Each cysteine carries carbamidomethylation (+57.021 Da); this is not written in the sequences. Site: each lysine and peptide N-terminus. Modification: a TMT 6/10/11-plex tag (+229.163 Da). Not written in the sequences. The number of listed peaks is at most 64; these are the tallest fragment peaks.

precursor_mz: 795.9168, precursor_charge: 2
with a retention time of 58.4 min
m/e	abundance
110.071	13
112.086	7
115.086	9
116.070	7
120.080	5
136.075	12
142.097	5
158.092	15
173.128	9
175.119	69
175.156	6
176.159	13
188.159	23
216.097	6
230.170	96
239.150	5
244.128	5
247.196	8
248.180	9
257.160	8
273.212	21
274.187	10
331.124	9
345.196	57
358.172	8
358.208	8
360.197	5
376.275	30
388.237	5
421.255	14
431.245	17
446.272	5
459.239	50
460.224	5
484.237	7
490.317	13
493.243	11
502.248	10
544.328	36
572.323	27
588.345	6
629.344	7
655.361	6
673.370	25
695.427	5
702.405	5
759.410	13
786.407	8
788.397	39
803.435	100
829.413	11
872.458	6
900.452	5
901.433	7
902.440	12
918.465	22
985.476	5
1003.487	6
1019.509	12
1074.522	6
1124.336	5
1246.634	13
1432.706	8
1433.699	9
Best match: DNITN(+0.98)NTAAATVR (confidence 0.99)
Modified residues: deamidation on N5
Molecular formula: C62[13C]4H112N19[15N]O25
Precursor mass error: -1.4 ppm
Intensity explained: 69%
Source protein: Protein MON2 homolog (MON2, Q7Z3U7)
Organism: Homo sapiens
Explained peaks:
112.09  imm(R-17)
158.09  y1-17
175.12  y1
216.10  int(NT)
230.17  intact tag
244.13  int(TAA)
257.16  y2-17
274.19  y2
331.12  int(TN(+0.98)N)
345.20  b1
358.17  int(NTAA)
358.21  y3-17
431.25  a2
446.27  y4
459.24  b2
544.33  a3
572.32  b3
588.35  y6
655.36  b4-18
673.37  b4
786.41  y8-17
788.40  b5
803.44  y8
900.45  y9-18
901.43  y9-17
902.44  b6
918.47  y9
985.48  b7-18
1003.49  b7
1019.51  y10
1074.52  b8
1246.63  y12

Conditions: Sampled organism(s): Homo sapiens. The sample: strain: KKU-100; material: biliary tract cancer cells; extract: whole proteome. The proteins were cleaved with trypsin. Data acquired on Q Exactive.